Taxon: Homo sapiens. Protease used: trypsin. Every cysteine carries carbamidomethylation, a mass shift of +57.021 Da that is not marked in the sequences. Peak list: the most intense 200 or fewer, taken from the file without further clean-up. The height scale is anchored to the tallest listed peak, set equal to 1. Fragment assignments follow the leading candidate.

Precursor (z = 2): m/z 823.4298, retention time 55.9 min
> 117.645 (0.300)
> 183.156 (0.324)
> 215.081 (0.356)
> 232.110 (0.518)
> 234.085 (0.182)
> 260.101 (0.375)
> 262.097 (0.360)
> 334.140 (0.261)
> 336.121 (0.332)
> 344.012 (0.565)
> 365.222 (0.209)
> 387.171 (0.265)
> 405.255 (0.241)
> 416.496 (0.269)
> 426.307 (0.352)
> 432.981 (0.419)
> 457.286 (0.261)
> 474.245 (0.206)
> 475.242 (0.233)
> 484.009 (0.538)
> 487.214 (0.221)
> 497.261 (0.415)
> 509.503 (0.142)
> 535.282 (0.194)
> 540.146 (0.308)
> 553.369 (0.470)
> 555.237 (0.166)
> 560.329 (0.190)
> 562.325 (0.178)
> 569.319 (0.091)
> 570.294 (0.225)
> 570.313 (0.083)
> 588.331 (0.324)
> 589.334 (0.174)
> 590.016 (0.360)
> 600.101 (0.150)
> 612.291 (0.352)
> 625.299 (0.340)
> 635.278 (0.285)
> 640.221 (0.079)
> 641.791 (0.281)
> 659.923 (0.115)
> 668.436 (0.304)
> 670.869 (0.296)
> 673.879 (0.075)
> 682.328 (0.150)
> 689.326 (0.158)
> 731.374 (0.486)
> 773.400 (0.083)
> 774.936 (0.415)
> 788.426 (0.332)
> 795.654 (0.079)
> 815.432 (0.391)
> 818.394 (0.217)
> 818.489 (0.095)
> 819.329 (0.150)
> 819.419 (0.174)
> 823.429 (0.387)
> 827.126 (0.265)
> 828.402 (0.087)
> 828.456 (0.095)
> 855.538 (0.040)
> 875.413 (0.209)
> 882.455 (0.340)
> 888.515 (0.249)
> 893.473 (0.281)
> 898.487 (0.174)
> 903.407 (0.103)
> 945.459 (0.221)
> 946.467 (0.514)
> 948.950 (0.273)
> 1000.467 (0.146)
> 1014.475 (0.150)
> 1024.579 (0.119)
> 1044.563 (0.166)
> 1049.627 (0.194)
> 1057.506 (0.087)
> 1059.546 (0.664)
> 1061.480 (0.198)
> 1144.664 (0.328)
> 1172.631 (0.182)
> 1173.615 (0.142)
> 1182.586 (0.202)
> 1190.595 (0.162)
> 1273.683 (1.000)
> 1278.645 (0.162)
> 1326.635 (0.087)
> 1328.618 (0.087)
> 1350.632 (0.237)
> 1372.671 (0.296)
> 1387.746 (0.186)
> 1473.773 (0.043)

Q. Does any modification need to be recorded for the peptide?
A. The answer is no.

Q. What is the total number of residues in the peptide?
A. The peptide is 14 residues long.

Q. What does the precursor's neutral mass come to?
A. Applying (m/z − 1.00728) × 2 yields 1644.845 Da.

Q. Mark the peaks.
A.
  731.374 y6
  818.394 y7 +S
  946.467 y8 +Q
  1059.546 y9 +L
  1172.631 y10 +L
  1273.683 y11 +T
  474.245 b4
  828.456 b7 +LLQ
  1044.563 b9 +SE
  1372.671 b12 +EQA
  569.319 b5-H2O
  898.487 b8-NH3
  232.110 a2

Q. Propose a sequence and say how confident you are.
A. CVLTLLQSEEQAVR
Chance of being right: 0.99
Lower-ranked matches: none

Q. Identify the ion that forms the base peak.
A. m/z 1273.683 is y11: the last 11 residues (TLLQSEEQAVR), charge 1+.

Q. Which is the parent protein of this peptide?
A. tRNA (32-2'-O)-methyltransferase regulator THADA (THADA, Q6YHU6), residues 1732 to 1745.